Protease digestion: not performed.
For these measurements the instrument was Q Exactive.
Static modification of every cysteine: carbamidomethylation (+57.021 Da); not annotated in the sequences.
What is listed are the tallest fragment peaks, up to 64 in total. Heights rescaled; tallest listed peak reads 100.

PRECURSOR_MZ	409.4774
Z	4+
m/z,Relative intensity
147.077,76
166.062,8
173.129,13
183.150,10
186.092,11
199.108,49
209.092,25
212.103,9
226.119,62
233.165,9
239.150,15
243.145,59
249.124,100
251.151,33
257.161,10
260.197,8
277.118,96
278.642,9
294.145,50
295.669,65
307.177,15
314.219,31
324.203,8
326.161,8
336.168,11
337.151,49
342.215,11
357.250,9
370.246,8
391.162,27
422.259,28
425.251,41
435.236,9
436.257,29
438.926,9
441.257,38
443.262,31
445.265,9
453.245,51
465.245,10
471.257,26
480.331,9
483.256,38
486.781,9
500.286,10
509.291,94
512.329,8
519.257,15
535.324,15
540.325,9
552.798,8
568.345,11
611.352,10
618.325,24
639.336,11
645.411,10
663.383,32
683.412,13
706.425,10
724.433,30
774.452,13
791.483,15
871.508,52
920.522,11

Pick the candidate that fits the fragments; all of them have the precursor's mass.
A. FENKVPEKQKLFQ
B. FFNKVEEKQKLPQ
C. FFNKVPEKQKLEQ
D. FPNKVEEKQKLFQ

A (FENKVPEKQKLFQ). Count the b and y ions that match: 11 for A, 2 for B, 2 for C and 6 for D.

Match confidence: very high, 99%
Peak assignments:
* 249.124 = a2
* 277.118 = b2
* 509.291 = y8^2
* 147.077 = y1
* 294.145 = y2
* 483.256 = int. PEKQ
* 663.383 = y5
* 724.433 = int. PEKQKL
* 391.162 = b3
* 471.257 = int. ENKV
* 618.325 = b5
* 535.324 = y4
* 519.257 = b4
* 791.483 = y6
* 774.452 = y6-17
* 920.522 = y7
* 342.215 = int. NKV
* 500.286 = y8-18^2
* 611.352 = int. PEKQK
* 370.246 = int. QKL